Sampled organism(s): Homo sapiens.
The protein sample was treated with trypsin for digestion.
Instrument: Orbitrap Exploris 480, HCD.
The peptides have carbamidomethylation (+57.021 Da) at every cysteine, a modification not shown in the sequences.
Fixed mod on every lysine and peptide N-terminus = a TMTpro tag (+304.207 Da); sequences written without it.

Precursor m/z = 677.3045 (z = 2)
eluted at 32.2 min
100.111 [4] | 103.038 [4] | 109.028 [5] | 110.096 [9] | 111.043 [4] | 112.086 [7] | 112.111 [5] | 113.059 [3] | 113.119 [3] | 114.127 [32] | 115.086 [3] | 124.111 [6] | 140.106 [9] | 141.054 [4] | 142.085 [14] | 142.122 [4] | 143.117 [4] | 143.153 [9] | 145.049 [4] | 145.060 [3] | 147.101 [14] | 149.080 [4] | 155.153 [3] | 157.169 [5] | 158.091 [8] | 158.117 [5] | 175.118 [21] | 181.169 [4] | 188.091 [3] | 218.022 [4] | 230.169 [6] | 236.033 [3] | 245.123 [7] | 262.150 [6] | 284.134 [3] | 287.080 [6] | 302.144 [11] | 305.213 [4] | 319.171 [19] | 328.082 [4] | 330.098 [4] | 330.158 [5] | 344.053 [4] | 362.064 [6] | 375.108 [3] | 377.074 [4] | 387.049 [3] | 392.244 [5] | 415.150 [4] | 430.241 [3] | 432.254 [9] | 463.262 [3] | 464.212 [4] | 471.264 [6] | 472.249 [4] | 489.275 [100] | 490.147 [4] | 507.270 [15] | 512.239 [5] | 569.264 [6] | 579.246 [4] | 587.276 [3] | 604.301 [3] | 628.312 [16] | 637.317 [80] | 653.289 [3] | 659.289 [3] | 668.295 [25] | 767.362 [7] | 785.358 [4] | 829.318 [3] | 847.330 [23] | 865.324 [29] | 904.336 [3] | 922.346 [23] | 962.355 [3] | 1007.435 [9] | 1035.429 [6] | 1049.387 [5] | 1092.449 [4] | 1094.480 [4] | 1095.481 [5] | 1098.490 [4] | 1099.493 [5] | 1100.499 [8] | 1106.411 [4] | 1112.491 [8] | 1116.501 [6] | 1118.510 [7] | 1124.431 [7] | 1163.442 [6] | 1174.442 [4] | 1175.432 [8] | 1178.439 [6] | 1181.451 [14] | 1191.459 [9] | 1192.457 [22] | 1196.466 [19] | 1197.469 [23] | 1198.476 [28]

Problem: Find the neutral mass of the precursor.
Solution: The m/z less the proton mass (1.00728), all multiplied by 2, is 1352.594 Da.

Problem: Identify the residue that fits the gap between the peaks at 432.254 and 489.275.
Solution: Observed 57.021, residue mass 57.021, matched to glycine (G).

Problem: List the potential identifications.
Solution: {"SDY(ph)DGIGSR": 0.99}

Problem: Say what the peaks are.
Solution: 175.118 is y1, 262.150 is y2, 319.171 is y3, 432.254 is y4, 489.275 is y5, 604.301 is y6, 847.330 is y7, 962.355 is y8, 392.244 is b1, 507.270 is b2, 865.324 is b4, 922.346 is b5, 1035.429 is b6, 1092.449 is b7, 158.091 is y1-NH3, 245.123 is y2-NH3, 302.144 is y3-NH3, 471.264 is y5-H2O, 472.249 is y5-NH3, 587.276 is y6-NH3, 829.318 is y7-H2O, 904.336 is b5-H2O, 1007.435 is a6, 628.312 is parent-H3PO4²⁺, 668.295 is parent-H2O²⁺, 112.086 is R-NH3 immonium, 305.213 is tag ion

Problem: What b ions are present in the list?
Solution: b1, b2, b4, b5, b6 and b7.

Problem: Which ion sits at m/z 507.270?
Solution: Ion: b2. m/z: 507.270. Corresponds to the first 2 residues (SD), charge 1+.